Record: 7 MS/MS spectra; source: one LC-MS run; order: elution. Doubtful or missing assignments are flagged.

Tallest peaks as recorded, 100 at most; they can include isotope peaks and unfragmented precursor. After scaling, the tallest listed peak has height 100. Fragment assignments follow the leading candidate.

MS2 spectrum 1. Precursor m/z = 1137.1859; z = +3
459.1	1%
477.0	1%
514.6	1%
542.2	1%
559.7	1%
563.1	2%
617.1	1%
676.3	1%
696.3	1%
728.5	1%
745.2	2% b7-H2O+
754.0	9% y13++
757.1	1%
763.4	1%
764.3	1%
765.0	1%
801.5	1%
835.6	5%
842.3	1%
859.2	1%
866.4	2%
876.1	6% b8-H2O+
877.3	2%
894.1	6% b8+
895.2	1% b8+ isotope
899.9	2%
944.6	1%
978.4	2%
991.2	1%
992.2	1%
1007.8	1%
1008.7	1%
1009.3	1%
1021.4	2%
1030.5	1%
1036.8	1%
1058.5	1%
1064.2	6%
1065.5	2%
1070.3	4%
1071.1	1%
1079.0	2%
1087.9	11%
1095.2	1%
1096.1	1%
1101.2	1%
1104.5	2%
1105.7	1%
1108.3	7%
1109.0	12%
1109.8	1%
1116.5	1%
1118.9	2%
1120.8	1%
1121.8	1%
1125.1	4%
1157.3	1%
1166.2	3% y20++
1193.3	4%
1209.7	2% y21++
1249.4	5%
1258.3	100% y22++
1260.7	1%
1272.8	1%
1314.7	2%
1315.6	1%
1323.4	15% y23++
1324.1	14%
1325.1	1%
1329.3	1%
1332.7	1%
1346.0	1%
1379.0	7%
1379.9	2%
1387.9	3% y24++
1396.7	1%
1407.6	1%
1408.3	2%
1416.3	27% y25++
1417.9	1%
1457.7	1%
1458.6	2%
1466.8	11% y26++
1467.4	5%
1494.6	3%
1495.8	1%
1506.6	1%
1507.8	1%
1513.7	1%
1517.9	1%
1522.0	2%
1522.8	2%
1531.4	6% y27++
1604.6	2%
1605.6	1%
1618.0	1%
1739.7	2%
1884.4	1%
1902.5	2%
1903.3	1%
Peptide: SLFETGQMPSDSNSEEYPSEKAQSFEEAKR isolated at M+1
Probability: 98%
Modified residues: none; Protein match: ATP-dependent zinc metalloprotease FtsH (ftsH, A0A2T5IPB1)

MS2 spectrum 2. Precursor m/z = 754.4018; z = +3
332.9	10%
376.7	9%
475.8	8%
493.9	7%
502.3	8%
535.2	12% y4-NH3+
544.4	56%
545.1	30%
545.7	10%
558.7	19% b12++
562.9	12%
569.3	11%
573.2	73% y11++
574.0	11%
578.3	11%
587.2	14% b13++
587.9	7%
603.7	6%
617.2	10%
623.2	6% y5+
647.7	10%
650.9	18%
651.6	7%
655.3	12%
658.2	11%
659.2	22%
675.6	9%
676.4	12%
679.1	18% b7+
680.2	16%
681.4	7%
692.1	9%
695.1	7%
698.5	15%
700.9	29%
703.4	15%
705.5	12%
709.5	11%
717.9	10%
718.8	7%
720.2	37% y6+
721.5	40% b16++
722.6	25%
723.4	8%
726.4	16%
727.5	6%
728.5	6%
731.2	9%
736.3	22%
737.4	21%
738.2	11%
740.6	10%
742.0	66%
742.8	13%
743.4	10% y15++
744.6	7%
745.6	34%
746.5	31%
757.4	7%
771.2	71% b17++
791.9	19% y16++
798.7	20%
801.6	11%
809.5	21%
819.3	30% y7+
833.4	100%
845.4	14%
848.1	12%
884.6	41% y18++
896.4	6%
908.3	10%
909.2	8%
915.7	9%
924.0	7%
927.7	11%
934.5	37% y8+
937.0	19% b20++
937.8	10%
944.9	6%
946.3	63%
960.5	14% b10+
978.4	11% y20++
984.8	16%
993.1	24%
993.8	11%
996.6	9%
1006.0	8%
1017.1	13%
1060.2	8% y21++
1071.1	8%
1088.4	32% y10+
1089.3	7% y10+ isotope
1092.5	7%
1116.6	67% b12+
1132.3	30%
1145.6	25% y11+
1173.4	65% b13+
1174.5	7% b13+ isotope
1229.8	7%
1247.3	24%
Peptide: AAYSTGKPALGVGPGN[Deamidated]VPAYIEK
Probability: 90%
Modified residues: deamidation on N16; Protein match: Aldehyde-alcohol dehydrogenase (C8U37_1337, A0A2T5I843)

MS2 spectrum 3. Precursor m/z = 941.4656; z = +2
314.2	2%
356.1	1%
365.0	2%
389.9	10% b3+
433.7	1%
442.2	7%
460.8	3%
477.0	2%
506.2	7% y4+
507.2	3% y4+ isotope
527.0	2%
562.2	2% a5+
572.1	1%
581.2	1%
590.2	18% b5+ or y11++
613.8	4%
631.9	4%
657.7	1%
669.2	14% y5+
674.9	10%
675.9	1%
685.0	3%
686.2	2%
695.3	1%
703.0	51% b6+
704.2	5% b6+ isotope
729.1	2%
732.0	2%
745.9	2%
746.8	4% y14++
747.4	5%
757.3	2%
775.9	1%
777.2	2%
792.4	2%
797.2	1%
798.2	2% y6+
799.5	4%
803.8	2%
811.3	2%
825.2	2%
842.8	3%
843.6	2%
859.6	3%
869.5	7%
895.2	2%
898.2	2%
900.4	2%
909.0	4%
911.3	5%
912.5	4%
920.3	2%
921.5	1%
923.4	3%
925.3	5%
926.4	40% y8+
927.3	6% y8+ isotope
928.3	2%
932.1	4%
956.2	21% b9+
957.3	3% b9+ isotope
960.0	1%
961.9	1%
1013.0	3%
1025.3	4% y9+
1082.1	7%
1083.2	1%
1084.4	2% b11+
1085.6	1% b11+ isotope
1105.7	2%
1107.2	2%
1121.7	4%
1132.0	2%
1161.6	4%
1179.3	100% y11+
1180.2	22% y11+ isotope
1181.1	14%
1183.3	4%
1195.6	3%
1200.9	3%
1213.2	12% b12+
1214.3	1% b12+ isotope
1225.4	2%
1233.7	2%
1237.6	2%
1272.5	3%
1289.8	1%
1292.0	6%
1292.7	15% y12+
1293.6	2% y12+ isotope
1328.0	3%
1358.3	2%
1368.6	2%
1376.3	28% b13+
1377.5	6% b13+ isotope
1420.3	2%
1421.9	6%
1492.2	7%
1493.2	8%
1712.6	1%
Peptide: M[Dioxidation]LIAELPGVGAEYPM[Oxidation]SR
Probability: 90%
Modified residues: dioxidation on M1 and oxidation on M15; Protein match: Aldehyde-alcohol dehydrogenase (C8U37_1337, A0A2T5I843)

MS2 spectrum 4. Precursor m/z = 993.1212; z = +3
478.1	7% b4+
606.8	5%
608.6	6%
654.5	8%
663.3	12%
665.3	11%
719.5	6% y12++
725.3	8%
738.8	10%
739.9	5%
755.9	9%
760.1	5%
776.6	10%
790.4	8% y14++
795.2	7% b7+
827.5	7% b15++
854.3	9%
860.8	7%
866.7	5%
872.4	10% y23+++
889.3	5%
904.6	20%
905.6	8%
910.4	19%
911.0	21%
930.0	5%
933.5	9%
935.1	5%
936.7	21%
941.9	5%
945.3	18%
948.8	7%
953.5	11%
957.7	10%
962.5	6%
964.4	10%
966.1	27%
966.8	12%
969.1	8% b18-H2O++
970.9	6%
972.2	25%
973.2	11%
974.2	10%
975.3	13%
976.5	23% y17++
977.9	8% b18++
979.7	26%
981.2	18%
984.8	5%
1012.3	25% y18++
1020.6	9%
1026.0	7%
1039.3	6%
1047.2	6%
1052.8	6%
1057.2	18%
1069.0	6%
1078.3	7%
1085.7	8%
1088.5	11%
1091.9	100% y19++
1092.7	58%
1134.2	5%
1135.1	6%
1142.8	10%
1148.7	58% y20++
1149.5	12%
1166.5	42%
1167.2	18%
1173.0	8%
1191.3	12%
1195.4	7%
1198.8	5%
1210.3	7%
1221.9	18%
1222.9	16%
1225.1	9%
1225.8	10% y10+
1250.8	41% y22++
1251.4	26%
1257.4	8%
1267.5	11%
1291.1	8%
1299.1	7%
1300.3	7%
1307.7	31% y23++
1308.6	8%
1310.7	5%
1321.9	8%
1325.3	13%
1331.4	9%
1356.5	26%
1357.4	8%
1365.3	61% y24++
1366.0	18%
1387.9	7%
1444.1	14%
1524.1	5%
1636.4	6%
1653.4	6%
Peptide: TFDNGM[Oxidation]IC[Carbamidomethyl]AS[Formyl]EQAAIVDSEIYDEVKK
Probability: 85%
Modified residues: oxidation on M6, carbamidomethylation on C8 and formylation on S10; Protein match: Aldehyde-alcohol dehydrogenase (C8U37_1337, A0A2T5I843)

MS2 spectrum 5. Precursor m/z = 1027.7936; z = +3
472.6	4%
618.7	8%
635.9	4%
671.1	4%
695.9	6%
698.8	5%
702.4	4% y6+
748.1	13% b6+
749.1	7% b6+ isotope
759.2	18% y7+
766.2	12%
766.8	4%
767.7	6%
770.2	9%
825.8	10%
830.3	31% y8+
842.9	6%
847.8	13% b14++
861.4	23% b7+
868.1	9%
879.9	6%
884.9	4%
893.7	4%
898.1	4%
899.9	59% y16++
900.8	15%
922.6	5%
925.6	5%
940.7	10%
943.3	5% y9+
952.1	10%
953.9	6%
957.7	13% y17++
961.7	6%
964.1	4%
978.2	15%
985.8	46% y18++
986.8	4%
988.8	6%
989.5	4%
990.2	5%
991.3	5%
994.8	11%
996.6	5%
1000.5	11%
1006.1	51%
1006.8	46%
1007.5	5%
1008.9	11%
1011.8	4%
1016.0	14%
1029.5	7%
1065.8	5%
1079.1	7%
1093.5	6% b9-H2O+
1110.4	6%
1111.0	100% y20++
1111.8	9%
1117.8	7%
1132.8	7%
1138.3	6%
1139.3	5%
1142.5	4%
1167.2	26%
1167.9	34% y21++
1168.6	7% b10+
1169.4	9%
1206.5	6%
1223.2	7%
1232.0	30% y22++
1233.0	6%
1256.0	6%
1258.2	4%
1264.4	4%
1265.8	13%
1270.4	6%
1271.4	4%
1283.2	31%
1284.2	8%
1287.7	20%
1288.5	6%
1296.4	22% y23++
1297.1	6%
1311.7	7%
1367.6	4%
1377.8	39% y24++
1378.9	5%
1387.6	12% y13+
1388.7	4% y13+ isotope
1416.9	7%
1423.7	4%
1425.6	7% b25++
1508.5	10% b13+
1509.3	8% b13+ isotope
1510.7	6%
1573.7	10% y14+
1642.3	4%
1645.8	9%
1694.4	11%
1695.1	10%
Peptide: TPEYQELYSGDPQWVT[Formyl]ESIAGM[Oxidation]AHDGR
Probability: 55%
Not ruled out: TPEYQELYSGDPQWVTES[Formyl]IAGM[Oxidation]AHDGR [35%]
The doubt is over which residue is modified.
Protein match: Formate acetyltransferase (C8U37_10827, A0A2T5IKY9)

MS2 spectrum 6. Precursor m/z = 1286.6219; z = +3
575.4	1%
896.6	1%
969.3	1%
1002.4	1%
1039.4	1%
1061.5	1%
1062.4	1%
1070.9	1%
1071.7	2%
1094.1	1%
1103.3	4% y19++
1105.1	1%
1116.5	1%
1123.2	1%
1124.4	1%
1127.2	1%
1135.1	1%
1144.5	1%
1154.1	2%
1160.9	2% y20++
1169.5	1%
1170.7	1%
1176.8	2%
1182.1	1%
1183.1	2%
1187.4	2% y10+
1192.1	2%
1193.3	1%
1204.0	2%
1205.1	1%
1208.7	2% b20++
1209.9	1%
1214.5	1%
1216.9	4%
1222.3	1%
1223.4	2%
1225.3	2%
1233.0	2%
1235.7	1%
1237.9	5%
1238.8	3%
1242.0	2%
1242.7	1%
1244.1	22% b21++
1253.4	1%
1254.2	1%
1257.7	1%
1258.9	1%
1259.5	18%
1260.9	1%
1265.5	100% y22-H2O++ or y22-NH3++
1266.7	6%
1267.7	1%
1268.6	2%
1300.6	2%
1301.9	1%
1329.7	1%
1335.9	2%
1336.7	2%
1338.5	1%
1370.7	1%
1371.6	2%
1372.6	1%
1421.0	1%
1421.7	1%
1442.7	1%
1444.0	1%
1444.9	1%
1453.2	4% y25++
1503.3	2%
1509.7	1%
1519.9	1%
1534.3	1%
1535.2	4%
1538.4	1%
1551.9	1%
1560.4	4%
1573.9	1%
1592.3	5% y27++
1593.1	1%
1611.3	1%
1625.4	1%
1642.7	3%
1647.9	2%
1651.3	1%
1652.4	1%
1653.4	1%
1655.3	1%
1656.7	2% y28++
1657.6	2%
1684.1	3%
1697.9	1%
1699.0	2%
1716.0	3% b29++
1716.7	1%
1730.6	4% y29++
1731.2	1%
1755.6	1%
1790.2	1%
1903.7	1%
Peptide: ALTLFEDYTQEQVDHIVHEM[Oxidation]ALAAMEQHM[Dioxidation]PLAK
Probability: 45%
Not ruled out: ALTLFEDYTQEQVDHIVHEM[Oxidation]ALAAM[Dioxidation]EQHMPLAK [40%]
The doubt is over which residue is modified.
Protein match: Aldehyde-alcohol dehydrogenase (C8U37_1337, A0A2T5I843)

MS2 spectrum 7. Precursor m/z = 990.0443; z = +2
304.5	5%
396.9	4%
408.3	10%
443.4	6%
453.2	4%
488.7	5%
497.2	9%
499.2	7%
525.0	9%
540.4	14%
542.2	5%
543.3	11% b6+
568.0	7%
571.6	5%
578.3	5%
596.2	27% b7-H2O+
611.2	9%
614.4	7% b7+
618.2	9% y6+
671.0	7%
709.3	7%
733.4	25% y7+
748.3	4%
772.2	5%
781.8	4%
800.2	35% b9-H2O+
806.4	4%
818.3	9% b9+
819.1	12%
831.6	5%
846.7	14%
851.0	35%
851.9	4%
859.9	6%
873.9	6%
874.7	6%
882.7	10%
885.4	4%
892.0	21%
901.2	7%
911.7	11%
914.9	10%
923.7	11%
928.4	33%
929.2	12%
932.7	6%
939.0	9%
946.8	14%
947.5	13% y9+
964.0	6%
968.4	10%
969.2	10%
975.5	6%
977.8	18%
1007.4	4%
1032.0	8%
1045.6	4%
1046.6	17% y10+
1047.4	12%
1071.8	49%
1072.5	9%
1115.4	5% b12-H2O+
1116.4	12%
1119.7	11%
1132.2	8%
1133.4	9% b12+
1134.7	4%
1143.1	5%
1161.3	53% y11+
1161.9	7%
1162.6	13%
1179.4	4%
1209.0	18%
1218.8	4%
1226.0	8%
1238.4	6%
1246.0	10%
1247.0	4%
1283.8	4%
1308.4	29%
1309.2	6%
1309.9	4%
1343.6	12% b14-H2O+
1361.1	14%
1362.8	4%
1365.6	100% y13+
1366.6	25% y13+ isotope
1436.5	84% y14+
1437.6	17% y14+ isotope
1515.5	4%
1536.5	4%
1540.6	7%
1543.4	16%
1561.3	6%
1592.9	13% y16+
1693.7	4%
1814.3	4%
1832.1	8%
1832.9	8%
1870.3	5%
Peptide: TLATGVAGFS[Formyl]VTIDSLSAIK
Probability: 90%
Modified residues: formylation on S10; Protein match: Formate acetyltransferase (C8U37_10827, A0A2T5IKY9)

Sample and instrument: Species of origin: Trichococcus patagoniensis. The study examines cold adaptation in the psychrotolerant bacterium Trichococcus patagoniensis, which grows best at 30 °C but can grow below 0 °C and produces exopolysaccharide in the cold. Proteomes of cells grown at 0 °C and 30 °C were compared in quadruplicate cultures. Each sample was split into 4 gel slices, and the exopolysaccharide was characterised. Sample details: strain: DSM 18806T; material: cells; treatment: growth at 30 °C; extract: French press lysate, in-gel tryptic digest; fraction: gel slice a. The protease used was trypsin. Fragment spectra were generated by CID and measured on LTQ Orbitrap. The fragment scans are low resolution (about ±0.5 m/z).